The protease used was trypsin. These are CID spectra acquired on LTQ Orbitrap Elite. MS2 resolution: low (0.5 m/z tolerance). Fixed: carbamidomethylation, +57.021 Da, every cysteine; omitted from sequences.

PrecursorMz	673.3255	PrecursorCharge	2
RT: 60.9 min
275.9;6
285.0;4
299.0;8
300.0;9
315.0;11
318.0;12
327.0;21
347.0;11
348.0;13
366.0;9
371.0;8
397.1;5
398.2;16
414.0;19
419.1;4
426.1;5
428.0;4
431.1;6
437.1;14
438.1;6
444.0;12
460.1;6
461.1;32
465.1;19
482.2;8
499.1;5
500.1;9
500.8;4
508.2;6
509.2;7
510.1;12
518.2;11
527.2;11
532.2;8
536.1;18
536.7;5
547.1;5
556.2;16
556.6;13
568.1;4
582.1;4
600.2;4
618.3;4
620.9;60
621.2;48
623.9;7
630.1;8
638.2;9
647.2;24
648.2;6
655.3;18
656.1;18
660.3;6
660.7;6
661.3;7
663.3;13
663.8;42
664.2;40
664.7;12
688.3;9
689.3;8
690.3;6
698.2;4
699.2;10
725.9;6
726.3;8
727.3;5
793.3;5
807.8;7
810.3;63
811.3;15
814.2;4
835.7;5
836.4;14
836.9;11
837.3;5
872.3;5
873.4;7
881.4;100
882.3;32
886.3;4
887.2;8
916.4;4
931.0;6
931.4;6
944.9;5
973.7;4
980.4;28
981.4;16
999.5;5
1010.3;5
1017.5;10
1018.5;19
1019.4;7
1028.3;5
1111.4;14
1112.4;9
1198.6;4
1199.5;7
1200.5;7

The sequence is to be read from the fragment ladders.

Taking the precursor at m/z 673.3255 with its charge of 2+, we get a neutral mass of 1344.636 Da.

Reading from the C-terminal end, the y series starts at water plus a proton (19.018):
y ion 318.0: +299.0 = a gap that may be L/I + W (this step gives no order)
y ion 431.1: +113.1 = L/I
y ion 532.2: +101.1 = T
y ion 647.2: +115.0 = D
y ion 810.3: +163.1 = Y
y ion 881.4: +71.1 = A
y ion 980.4: +99.0 = V
y ion 1111.4: +131.0 = M
y ion 1198.6: +87.2 = S
From the final y ion to the whole peptide (MH+): 147.0 = F

b ions: N-terminus first, starting mass one proton (1.007):
b ion 366.0: +365.0 = an unread stretch
b ion 465.1: +99.1 = V
b ion 536.1: +71.0 = A
b ion 699.2: +163.1 = Y
b ion 814.2: +115.0 = D
b ion 1028.3: +214.1 = a gap that may be D + V, or L/I + T (this step gives no order)
b ion 1199.5: +171.2 = a gap that may be G + N (this step gives no order)
Mass difference, last b ion to MH+ minus H2O: 128.1 = K/Q

Reading, N- to C-terminus: FSMVAYDTL[171.2 Da](K/Q) (unresolved stretches are given as masses). Each L may be isoleucine.

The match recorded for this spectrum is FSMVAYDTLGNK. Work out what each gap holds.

The gap of 171.2 is GN, calculated 171.064.
Whole peptide: calculated 1344.638 Da, measured 1344.636.

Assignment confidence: 99%
Fragment matches: {"300.0": "y3-H2O", "318.0": "y3", "348.0": "b3-H2O", "366.0": "b3", "431.1": "y4", "437.1": "a4", "465.1": "b4", "508.2": "a5", "518.2": "b5-H2O", "532.2": "y5", "536.1": "b5", "556.2": "y10 2+", "647.2": "y6", "648.2": "y6 iso1", "664.2": "prec-H2O 2+", "699.2": "b6", "793.3": "y7-NH3", "810.3": "y7", "811.3": "y7 iso1", "814.2": "b7", "881.4": "y8", "882.3": "y8 iso1", "980.4": "y9", "981.4": "y9 iso1", "1010.3": "b9-H2O", "1028.3": "b9", "1111.4": "y10", "1112.4": "y10 iso1", "1198.6": "y11", "1199.5": "b11"}